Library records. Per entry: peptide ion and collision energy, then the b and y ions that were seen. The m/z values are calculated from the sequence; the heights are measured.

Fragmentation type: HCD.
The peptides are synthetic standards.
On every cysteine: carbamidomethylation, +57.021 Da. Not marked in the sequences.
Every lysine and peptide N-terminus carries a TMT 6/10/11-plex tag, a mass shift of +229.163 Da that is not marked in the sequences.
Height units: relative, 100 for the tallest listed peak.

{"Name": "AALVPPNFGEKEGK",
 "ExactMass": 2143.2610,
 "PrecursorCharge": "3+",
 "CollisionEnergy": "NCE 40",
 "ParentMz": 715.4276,
 "mass_to_charge": [301.207, 372.244, 376.276, 433.297, 460.302, 485.328, 524.824, 553.335, 562.340, 584.397, 626.869, 683.890, 732.417, 780.943, 830.477, 892.545, 919.598, 1048.640, 1105.662, 1252.730, 1366.773, 1463.826, 1560.879],
 "I": [24, 57, 7, 15, 6, 100, 2, 5, 9, 56, 5, 6, 25, 47, 2, 1, 5, 1, 6, 3, 3, 6, 8],
 "annotation": ["b1", "b2", "y1", "y2", "y4²⁺", "b3", "y5²⁺", "y6²⁺", "y3", "b4", "y7²⁺", "y8²⁺", "y9²⁺", "y10²⁺", "y11²⁺", "b7", "y4", "y5", "y6", "y7", "y8", "y9", "y10"]}

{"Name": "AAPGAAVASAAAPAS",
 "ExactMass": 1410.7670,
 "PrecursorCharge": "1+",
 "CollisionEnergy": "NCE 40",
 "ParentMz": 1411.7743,
 "mass_to_charge": [274.140, 301.207, 372.244, 469.297, 526.319, 597.356, 668.393, 767.461, 838.498, 925.530, 996.568, 1067.605],
 "I": [6, 91, 100, 4, 22, 51, 51, 25, 17, 13, 5, 3],
 "annotation": ["y3", "b1", "b2", "b3", "b4", "b5", "b6", "b7", "b8", "b9", "b10", "b11"]}

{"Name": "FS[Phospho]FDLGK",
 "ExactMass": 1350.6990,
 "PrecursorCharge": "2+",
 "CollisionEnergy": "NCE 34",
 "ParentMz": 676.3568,
 "mass_to_charge": [376.276, 377.239, 433.297, 544.237, 546.381, 661.408, 806.332, 808.477, 919.416, 975.475, 976.438],
 "I": [21, 46, 41, 12, 100, 27, 19, 55, 3, 5, 6],
 "annotation": ["y1", "b1", "y2", "b2", "y3", "y4", "b4", "y5", "b5", "y6", "b6"]}

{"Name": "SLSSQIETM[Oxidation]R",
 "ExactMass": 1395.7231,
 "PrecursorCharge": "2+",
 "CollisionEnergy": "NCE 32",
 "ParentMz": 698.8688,
 "mass_to_charge": [175.119, 317.202, 322.154, 423.202, 430.286, 517.318, 552.245, 604.350, 665.329, 732.409, 793.387, 845.493, 880.419, 967.451, 974.536, 1075.583, 1080.535, 1222.619],
 "I": [66, 54, 3, 28, 41, 30, 6, 19, 5, 92, 3, 70, 7, 14, 100, 30, 11, 8],
 "annotation": ["y1", "b1", "y2", "y3", "b2", "b3", "y4", "b4", "y5", "b5", "y6", "b6", "y7", "y8", "b7", "b8", "y9", "b9"]}

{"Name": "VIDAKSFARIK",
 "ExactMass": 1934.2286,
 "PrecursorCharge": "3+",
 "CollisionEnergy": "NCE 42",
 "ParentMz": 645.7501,
 "mass_to_charge": [329.239, 376.276, 432.287, 442.323, 475.803, 489.360, 493.326, 536.842, 557.350, 610.376, 654.432, 689.950, 716.498, 723.945, 747.464, 804.006, 950.598, 1072.677],
 "I": [62, 100, 3, 13, 3, 17, 3, 3, 49, 5, 4, 47, 2, 6, 10, 14, 7, 3],
 "annotation": ["b1", "y1", "y5²⁺", "b2", "y6²⁺", "y2", "b5²⁺", "b6²⁺", "b3", "b7²⁺", "y7²⁺", "y8²⁺", "y4", "b9²⁺", "y9²⁺", "y10²⁺", "y6", "b6"]}

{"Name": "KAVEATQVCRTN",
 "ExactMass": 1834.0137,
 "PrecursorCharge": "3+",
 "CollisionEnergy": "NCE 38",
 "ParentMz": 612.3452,
 "mass_to_charge": [133.061, 234.108, 294.218, 329.736, 379.270, 390.210, 443.792, 479.310, 529.834, 550.240, 587.428, 593.863, 643.398, 649.309, 723.413, 777.367, 878.415, 886.576, 949.452, 1078.495, 1248.600],
 "I": [23, 14, 26, 62, 67, 7, 97, 51, 47, 22, 12, 100, 44, 27, 15, 17, 22, 9, 26, 18, 14],
 "annotation": ["y1", "y2", "b1²⁺", "b2²⁺", "b3²⁺", "y3", "b4²⁺", "b5²⁺", "b6²⁺", "y4", "b1", "b7²⁺", "b8²⁺", "y5", "b9²⁺", "y6", "y7", "b4", "y8", "y9", "y11"]}